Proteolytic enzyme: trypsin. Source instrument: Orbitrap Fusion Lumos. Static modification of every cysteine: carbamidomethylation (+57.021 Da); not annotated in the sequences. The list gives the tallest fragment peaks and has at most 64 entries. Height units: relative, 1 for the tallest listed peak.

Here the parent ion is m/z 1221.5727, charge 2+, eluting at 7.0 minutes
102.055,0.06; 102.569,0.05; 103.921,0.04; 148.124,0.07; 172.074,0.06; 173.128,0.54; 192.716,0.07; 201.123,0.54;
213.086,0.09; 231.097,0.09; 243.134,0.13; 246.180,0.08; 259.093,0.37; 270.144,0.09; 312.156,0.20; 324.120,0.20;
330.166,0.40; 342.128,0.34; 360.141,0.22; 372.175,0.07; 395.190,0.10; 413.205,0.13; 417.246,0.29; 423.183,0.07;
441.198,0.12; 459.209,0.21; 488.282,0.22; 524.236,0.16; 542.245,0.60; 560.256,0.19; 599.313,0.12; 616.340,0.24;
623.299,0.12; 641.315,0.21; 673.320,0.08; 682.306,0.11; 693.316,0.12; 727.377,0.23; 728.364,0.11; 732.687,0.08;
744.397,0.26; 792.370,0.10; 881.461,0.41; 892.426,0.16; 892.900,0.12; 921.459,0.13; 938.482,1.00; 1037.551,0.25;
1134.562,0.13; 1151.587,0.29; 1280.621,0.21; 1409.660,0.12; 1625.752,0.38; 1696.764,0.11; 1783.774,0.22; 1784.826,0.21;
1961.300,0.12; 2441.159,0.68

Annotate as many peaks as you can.
y2 +VK = 246.18; y4 +GN = 417.25; y5 +A = 488.28; y6 +Q = 616.34; y7 +Q = 744.40; y8 +H = 881.46; y9 +G = 938.48; y10 +V = 1037.55; y11 +N = 1151.59; y12 +E = 1280.62; y13 +E = 1409.66; y15 +SE = 1625.75; y16 +A = 1696.76; y17²⁺ +S = 892.43; b2 +SL = 201.12; b3 +E = 330.17; b4 +E = 459.21; b5 +T = 560.26; y6-NH3 = 599.31; y7-NH3 = 727.38; y9-NH3 = 921.46; y11-NH3 = 1134.56; b3-H2O = 312.16; b4-H2O = 441.20; b5-H2O = 542.25; b6-H2O = 641.32; a2 = 173.13; ET-H2O internal = 213.09; ET internal = 231.10; LE internal = 243.13; EE internal = 259.09; EET-H2O internal = 342.13; EET internal = 360.14; LEE internal = 372.18; Imm-E = 102.06

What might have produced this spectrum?
SLEETVSASEEENVGHQQAGNVK - near certain